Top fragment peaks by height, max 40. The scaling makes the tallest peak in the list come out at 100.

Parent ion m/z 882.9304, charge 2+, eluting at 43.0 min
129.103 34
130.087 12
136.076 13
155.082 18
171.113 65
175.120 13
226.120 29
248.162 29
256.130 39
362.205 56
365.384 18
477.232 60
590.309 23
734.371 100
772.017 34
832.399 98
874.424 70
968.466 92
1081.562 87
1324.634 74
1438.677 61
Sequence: TPGANGGELSFGSIDNTK (confident)
PTMs: none
Elemental formula: C74H117N21O29
Backbone bonds with an ion: 11 of 17
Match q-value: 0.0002
Organism: Dictyostelium discoideum
Observed mass: 1763.846 Da
Order not fixed by the main ion series: P2-G3, G6-E8, S10-F11, G12-S13, T17-K18
Interpreted peaks:
129.103 34 y1-H2O
130.087 12 y1-NH3
136.076 13 ?
155.082 18 int(PG)
171.113 65 a2
175.120 13 ?
226.120 29 int(PGA)
248.162 29 y2
256.130 39 b3
362.205 56 y3
365.384 18 ?
477.232 60 y4
590.309 23 y5
734.371 100 y7
772.017 34 ?
832.399 98 y17++
874.424 70 precursor-NH3++
968.466 92 y9
1081.562 87 y10
1324.634 74 y13
1438.677 61 y14

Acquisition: Species sampled: Dictyostelium discoideum. The protease used was trypsin. Instrument: Q Exactive, HCD.